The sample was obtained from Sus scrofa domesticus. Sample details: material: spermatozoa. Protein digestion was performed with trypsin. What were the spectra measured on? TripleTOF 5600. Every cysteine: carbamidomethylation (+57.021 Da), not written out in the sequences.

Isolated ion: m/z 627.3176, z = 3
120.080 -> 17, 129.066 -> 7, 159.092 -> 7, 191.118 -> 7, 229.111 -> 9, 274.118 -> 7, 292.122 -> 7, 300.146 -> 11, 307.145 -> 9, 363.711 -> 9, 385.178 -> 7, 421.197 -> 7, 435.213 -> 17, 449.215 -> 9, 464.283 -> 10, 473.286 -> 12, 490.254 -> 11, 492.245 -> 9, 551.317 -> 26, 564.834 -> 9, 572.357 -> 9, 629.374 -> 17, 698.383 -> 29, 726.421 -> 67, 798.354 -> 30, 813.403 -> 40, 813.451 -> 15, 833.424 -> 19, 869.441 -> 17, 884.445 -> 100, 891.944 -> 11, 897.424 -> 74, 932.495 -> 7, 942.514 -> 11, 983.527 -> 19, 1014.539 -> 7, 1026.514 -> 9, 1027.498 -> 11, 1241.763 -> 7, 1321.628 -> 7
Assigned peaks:
ion	m/z
y4	464.283
y5 +S	551.317
y6 +F	698.383
y7 +D	813.403
y8 +A	884.445
y9 +V	983.527
b2 +GA	129.066
b8	798.354
b9 +V	897.424
b9++	449.215
b9-CH4SO	833.424
b10-CH4SO	932.495
imm. F	120.080
Rank 1: GAM[Oxidation]LTHGNVVADFSGFLK
Confidence: fairly confident, 90%
Modifications: oxidation on M3
Molecular formula: C84H130N22O25S
Mass error: +0.6 ppm
Matched intensity: 54%
Neutral mass: 1878.931 Da
Order taken from the database: G1-A2, M3-N8, G15-K18